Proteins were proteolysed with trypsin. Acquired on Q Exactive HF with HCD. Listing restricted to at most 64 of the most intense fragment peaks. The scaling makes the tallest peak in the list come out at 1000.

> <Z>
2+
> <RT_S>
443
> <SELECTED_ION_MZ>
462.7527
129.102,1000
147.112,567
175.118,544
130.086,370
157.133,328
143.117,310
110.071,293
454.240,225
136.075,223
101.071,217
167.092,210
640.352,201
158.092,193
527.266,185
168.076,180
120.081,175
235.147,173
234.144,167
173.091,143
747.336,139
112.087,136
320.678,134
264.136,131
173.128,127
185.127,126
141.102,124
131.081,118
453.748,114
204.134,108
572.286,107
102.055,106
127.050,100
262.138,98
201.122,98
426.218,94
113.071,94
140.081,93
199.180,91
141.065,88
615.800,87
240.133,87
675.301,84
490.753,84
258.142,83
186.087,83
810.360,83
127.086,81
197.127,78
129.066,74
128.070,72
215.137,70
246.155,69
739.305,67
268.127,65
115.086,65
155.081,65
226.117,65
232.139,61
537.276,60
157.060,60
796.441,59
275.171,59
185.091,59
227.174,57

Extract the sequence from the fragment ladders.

A precursor at m/z 462.7527 with charge 2+ means a neutral mass of 923.491 Da.

y-ion series, C-terminus onward, starting at 19.018 (water plus a proton):
y1 175.118: +156.100 = R
y2 232.139: +57.021 = G
y3 426.218: +194.079 = H(+57.02)
y4 527.266: +101.048 = T
y5 640.352: +113.086 = L/I
y(n) 796.441: +156.089 = perhaps R, or G + V (order unknown)
From the final y ion to the whole peptide (MH+): 128.06 = Q

So far the sequence reads Q<gap 156.089>LTH(+57.02)GR, with masses in place of the unread parts. L stands for leucine or isoleucine, which have the same mass.

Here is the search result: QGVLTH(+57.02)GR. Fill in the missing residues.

156.089: GV, 156.090 by calculation
The peptide's calculated mass is 923.494 Da.

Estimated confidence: 0.90
Peak annotations: 175.118 y1, 110.071 immonium H, 454.240 precursor-NH3²⁺, 101.071 a1, 640.352 y5, 158.092 a2, 527.266 y4, 168.076 b2-H2O, 112.087 immonium R-NH3, 320.678 y5²⁺, 264.136 y4²⁺, 453.748 precursor-H2O²⁺, 426.218 y3, 186.087 b2, 268.127 b3-NH3, 232.139 y2, 796.441 y7